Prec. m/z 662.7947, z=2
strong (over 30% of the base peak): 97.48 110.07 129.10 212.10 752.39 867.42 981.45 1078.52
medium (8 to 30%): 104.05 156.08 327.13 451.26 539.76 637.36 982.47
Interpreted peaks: y3 +IYR = 451.26; y5 +SV = 637.36; y6 +D = 752.39; y7 +D = 867.42; y8 +N = 981.45; y9 +P = 1078.52; y9++ = 539.76; PN internal = 212.10; DPN internal = 327.13; imm. M = 104.05
Proposed sequence: MDPNDDSVIYR
How sure: 99%
Lower-ranked matches: -
PTMs: none
Theoretical neutral mass: 1323.5765 Da
Precursor error: -1.3 ppm
Explained intensity: 71%
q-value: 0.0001
From protein: Very long-chain fatty acid transport protein (FAT1, P38225)
Observed mass: 1323.575 Da
Order not shown by the fragments: M1-D2, S7-V8, I9-R11

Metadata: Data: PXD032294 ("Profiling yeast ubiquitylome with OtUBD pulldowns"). The sample derives from Saccharomyces cerevisiae. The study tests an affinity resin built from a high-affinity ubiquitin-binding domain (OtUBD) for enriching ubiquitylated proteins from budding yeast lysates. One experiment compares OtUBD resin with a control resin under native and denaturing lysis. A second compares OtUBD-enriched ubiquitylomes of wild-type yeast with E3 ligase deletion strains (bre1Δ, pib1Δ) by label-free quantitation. Enzyme: trypsin. Spectrometer: Q Exactive.